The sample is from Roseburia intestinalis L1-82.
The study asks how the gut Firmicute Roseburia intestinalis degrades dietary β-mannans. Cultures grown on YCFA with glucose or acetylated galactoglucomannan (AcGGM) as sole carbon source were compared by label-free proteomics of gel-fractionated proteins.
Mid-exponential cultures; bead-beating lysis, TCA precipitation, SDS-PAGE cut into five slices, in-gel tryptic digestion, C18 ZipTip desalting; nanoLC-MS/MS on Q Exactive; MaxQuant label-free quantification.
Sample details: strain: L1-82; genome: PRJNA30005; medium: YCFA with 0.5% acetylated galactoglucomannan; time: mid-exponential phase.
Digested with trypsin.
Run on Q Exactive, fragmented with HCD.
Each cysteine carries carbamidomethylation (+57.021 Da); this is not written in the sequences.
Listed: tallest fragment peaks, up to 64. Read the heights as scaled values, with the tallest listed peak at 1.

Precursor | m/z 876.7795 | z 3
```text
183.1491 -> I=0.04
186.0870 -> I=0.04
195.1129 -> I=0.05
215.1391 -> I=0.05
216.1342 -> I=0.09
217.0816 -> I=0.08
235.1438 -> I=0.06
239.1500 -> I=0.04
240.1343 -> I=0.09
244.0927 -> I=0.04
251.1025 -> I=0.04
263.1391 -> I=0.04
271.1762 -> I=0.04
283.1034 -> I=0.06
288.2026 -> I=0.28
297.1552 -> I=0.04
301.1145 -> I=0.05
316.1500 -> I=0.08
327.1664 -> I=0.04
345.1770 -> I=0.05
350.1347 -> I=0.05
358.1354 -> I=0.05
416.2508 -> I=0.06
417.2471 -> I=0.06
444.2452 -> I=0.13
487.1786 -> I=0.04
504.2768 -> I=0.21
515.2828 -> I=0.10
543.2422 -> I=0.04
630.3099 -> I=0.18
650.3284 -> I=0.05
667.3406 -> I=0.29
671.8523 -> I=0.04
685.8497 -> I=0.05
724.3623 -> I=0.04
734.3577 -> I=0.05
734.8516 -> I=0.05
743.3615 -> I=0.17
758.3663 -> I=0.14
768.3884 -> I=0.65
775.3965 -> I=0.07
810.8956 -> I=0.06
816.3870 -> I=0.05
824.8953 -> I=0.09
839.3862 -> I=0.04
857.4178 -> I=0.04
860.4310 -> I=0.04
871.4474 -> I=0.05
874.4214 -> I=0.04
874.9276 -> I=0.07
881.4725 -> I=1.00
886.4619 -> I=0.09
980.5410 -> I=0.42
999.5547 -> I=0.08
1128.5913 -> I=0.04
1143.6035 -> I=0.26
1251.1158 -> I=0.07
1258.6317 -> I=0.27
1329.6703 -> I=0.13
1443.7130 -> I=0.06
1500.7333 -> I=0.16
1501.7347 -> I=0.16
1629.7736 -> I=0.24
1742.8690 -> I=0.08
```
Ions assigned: 186.0870 [internal NA] | 215.1391 [internal LT] | 216.1342 [b2] | 217.0816 [internal SE] | 235.1438 [internal YV-CO] | 244.0927 [internal DQ] | 251.1025 [internal YS] | 263.1391 [internal YV] | 271.1762 [y2-NH3] | 283.1034 [internal EGN-H2O] | 288.2026 [y2] | 301.1145 [internal EGN] | 316.1500 [internal SEV] | 327.1664 [b3-H2O] | 345.1770 [b3] | 350.1347 [internal ADY] | 358.1354 [internal GNAD] | 416.2508 [a4] | 417.2471 [y3] | 444.2452 [b4] | 504.2768 [y4] | 515.2828 [b5] | 630.3099 [b6] | 650.3284 [b12 2+] | 667.3406 [y5] | 685.8497 [b13 2+] | 734.3577 [b14-H2O 2+] | 734.8516 [b14-NH3 2+] | 743.3615 [b14 2+] | 758.3663 [b7] | 768.3884 [y6] | 816.3870 [b15-NH3 2+] | 824.8953 [b15 2+] | 874.4214 [b16 2+] | 874.9276 [b16 2+ 13C] | 881.4725 [y7] | 886.4619 [b8] | 980.5410 [y8] | 999.5547 [b9] | 1128.5913 [b10] | 1143.6035 [y9] | 1258.6317 [y10] | 1329.6703 [y11] | 1443.7130 [y12] | 1500.7333 [y13] | 1501.7347 [y13 13C] | 1629.7736 [y14] | 1742.8690 [y15]
Suggested sequence: KSEVADQKIEGNADYVLTYSEIR (0.99)
Elemental formula: C114H182N30O41
Calculated monoisotopic mass: 2627.3079 Da
Matched intensity: 90%
Backbone bonds with an ion: 20 of 22
From protein: Iron hydrogenase 1 (RIL182_02332, A0AAQ2Z6R5)
Neutral mass: 2627.317 Da
Order taken from the database: K1-S2, I22-R23